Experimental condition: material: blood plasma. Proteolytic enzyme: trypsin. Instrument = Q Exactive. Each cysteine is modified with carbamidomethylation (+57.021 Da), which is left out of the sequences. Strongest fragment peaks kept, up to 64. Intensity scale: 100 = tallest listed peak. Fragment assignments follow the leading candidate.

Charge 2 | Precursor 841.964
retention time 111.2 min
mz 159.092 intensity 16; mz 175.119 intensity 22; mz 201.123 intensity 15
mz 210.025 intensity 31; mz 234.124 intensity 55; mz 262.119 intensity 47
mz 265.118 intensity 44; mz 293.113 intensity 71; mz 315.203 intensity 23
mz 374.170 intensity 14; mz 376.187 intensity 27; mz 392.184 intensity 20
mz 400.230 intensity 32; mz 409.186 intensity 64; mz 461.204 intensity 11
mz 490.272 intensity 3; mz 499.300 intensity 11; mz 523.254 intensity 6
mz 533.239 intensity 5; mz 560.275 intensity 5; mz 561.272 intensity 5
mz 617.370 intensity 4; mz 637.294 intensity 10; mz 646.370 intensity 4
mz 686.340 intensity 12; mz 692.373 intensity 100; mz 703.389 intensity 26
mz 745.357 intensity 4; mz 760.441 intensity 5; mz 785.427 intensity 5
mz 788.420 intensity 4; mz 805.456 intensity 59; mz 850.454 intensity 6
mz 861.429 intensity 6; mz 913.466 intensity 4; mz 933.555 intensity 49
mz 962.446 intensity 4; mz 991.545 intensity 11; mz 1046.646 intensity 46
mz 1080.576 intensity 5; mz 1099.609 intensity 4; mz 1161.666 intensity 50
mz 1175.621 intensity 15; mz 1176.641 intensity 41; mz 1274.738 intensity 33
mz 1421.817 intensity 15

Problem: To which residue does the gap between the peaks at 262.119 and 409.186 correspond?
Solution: Observed 147.067, residue mass 147.068, matched to phenylalanine (F).

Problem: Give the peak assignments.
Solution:
mz,ion
175.119,y1
234.124,a2
262.119,b2
376.187,FLD internal
409.186,b3
523.254,FFLD internal
637.294,b5
692.373,y6
788.420,y7-NH3
805.456,y7
933.555,y8
1046.646,y9
1161.666,y10
1274.738,y11
1421.817,y12

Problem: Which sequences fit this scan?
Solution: NFFLDLKLPYSAVR [99%]

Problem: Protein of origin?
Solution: Complement C3 isoform X1 (LOC106564830, A0A1S3L7F1), residues 821 to 834; the same sequence is also encoded elsewhere (other genes: 1).